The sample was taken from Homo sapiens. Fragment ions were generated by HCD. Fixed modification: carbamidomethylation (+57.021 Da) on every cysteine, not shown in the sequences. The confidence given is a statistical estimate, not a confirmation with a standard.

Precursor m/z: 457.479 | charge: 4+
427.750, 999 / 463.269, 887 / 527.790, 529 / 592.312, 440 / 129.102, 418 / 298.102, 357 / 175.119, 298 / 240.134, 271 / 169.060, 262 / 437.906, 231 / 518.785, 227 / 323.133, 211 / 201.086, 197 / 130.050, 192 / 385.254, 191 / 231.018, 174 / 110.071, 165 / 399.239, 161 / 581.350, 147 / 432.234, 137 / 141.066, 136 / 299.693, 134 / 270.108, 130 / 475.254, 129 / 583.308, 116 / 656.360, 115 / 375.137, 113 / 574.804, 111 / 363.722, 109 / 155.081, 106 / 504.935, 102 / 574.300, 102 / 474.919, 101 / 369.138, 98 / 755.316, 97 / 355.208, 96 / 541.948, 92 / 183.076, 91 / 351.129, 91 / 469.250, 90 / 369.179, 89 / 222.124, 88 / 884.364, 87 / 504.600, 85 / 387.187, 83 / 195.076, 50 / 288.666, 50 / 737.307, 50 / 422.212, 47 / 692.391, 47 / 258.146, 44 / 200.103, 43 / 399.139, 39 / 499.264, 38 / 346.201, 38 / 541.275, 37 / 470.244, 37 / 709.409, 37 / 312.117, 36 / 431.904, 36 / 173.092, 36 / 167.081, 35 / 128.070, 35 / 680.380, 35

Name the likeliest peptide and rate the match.
1) EGEAEKEEAGAQGRPLR (very strong)

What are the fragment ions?
mz,ion
169.060,b2-H2O
173.092,int EA-CO
175.119,y1
183.076,int EA-H2O
200.103,int AQ
201.086,int EA
240.134,int EK-H2O
258.146,int EK
298.102,b3-H2O
299.693,y5 2+
355.208,y6-NH3 2+
363.722,y6 2+
369.138,b4-H2O
369.179,int EKE-H2O
385.254,y3
387.187,int EKE
399.239,y7 2+
427.750,y8 2+
437.906,y12 3+
463.269,y9 2+
504.600,y14 3+
504.935,y14 3+ iso1
518.785,y10-H2O 2+
527.790,y10 2+
581.350,y5-NH3
583.308,y11-H2O 2+
592.312,y11 2+
656.360,y12 2+
709.409,y6-NH3
755.316,b7-H2O
884.364,b8-H2O

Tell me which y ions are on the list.
y1, y3, y5, y6, y7, y8, y9, y10, y11, y12 and y14.

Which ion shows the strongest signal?
m/z 427.750: y8 2+, the last 8 residues (GAQGRPLR), charge 2+.

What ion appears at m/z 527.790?
The peak at m/z 527.790 belongs to y10 2+, i.e. the last 10 residues (EAGAQGRPLR), charge 2+.

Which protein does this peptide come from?
Phostensin (PPP1R18, Q6NYC8), residues 375 to 391.